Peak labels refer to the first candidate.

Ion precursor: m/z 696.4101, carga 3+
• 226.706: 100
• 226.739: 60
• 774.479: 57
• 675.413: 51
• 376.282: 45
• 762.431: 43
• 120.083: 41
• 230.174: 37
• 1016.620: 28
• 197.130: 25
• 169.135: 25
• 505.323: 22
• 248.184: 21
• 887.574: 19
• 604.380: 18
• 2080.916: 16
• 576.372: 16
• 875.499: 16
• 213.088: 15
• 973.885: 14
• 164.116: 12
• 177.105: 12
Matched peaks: y1 +K[TMT6plex] at 376.282, y2 +E at 505.323, y3 +A at 576.372, y5 +GE at 762.431, y6 +I at 875.499, b3 +[TMT6plex]-NFI at 604.380, b4 +A at 675.413, b5 +V at 774.479, b6 +L at 887.574, b7 +E at 1016.620, int PV-CO at 169.135, int PV at 197.130, imm F at 120.083, intact tag at 230.174
Peptide: [TMT6plex]-NFIAVLEPVIGEAEK[TMT6plex] - 90%
Theoretical neutral mass: 2086.2080 Da
Explained intensity: 64%
Protein match: La protein 1 (LA1, Q93ZV7)
Taxon: Arabidopsis thaliana
Order not fixed by the main ion series: N1-I3, P8-V9, G11-E12

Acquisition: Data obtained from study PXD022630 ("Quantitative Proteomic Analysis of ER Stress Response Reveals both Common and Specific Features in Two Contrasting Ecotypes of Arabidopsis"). Sample: Arabidopsis thaliana. Experimental condition: material: whole seedlings. Proteins were cut into peptides with trypsin. The spectra come from Q Exactive, and fragmentation was by HCD.